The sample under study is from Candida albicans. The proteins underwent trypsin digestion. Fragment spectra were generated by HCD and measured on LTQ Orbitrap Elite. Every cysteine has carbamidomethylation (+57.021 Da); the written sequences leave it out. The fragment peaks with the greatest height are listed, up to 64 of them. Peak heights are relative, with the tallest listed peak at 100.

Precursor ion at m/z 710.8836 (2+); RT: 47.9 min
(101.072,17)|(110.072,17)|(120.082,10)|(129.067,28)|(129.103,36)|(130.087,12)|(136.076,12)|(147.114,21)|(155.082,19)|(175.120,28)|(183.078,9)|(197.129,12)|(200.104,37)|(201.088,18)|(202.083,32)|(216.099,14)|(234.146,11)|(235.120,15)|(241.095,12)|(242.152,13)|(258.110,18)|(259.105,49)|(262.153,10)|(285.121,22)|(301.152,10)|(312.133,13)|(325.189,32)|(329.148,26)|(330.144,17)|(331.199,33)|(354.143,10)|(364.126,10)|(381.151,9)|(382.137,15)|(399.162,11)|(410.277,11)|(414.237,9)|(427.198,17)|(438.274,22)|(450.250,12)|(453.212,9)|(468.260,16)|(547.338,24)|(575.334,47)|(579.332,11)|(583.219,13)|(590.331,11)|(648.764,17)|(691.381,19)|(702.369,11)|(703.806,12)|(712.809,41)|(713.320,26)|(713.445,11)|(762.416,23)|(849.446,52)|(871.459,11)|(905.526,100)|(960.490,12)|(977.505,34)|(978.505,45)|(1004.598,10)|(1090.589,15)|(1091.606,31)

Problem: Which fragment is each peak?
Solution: 905.53 [y8], 259.11 [b3], 575.33 [int PINIH], 129.10 [y1-18], 331.20 [y3], 202.08 [b2], 325.19 [int PIN], 438.27 [int PINI], 147.11 [y1], 110.07 [H immonium], 330.14 [b4], 468.26 [y4], 216.10 [int GAS], 312.13 [b4-18], 130.09 [y1-17], 450.25 [y4-18], 241.10 [b3-18], 702.37 [parent-17^2], 399.16 [b5-18], 234.15 [y2], 1004.60 [y9]

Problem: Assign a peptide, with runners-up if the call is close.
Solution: SNGASVPINIHPSK
Confidence: confident
Likely also present: AGAELQSATSAAVSR (2+, m/z 709.87): 129.07 [b2], 175.12 [y1], 200.10 [b3], 262.15 [y2], 329.15 [b4], 590.33 [y6], 691.38 [y7], 762.42 [y8], 849.45 [y9], 977.51 [y10], 1090.59 [y11]